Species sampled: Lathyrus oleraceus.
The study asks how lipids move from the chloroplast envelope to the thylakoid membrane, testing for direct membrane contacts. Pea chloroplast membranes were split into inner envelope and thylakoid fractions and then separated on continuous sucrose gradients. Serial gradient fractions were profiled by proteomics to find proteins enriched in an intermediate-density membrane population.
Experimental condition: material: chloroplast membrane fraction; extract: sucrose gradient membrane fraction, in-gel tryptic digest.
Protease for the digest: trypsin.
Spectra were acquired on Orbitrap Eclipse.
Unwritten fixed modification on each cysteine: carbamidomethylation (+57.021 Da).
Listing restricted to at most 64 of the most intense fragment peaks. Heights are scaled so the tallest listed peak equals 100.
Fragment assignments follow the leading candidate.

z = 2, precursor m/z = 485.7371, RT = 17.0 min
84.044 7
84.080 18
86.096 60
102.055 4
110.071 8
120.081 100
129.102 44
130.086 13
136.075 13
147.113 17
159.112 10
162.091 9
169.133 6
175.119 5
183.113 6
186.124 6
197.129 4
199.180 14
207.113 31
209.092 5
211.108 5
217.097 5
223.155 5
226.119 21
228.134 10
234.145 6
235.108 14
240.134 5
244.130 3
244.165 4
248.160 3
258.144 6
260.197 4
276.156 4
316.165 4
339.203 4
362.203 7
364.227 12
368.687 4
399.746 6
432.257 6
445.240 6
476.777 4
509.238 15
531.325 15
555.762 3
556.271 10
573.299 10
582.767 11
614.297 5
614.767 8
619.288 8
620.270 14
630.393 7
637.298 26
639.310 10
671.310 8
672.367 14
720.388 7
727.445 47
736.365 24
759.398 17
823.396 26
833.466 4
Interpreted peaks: y1 = 147.113, y2 = 248.160, y3 = 362.203, y4 = 509.238, y5 = 637.298, y6 = 736.365, y6(2+) = 368.687, y7 = 823.396, b2 = 235.108, y1-18 = 129.102, y1-17 = 130.086, y4-64 = 445.240, y5-64 = 573.299, y5-18 = 619.288, y5-17 = 620.270, y6-64 = 672.367, y7-64 = 759.398, b2-18 = 217.097, b3-18 = 316.165, a2 = 207.113, imm Q-17 = 84.044, imm K-17 = 84.080, imm F = 120.081
Suggested sequence: FSVQM(ox)NTK [firm]
Precursor mass error: +0.7 ppm
Share of listed intensity explained: 52%
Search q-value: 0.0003
Protein match: RRM domain-containing protein (KIW84_030064, A0A9D5AYW5)